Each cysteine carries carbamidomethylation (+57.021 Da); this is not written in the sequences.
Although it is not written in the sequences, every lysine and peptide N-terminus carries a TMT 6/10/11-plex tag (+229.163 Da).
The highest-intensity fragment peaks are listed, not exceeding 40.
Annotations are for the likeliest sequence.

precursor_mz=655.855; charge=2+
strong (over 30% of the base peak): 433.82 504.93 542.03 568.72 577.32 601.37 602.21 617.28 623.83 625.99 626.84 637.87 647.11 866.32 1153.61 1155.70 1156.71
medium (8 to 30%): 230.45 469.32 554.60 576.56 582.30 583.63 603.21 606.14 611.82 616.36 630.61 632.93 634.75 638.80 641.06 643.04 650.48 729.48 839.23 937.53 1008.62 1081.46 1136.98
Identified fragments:
  582.30 y5
  839.23 y7 +EQ
  601.37 b3 +LEE
  729.48 b4 +Q
  866.32 b5 +H
  433.82 b5++
  937.53 b6 +A
  469.32 b6++
  1008.62 b7 +A
  504.93 b7++
  647.11 parent-H2O++
What it could be:
#1 LEEQHAAQR (confidence 0.99)
Modifications: only the fixed ones; Elemental formula: C52[13C]4H92N17[15N]O18; Monoisotopic mass: 1309.6942 Da; Explained intensity: 30%; Source protein: Nucleoprotein TPR (PAPYR_10645, A0ABQ8U850); Position in protein: 792-800; Neutral mass: 1309.695 Da

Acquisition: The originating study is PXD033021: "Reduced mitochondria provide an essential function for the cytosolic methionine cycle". The analysed material came from Paratrimastix pyriformis. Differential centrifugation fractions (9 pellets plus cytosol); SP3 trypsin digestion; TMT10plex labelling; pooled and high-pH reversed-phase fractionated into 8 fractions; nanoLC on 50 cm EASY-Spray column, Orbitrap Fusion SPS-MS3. Experimental condition: material: cells; tmt channels: differential centrifugation subcellular fractions (LOPIT). The protein sample was treated with trypsin for digestion. The fragmentation method was CID, and the measurements were made on Orbitrap Fusion. Fragment masses are of low resolution, good to about 0.5 m/z.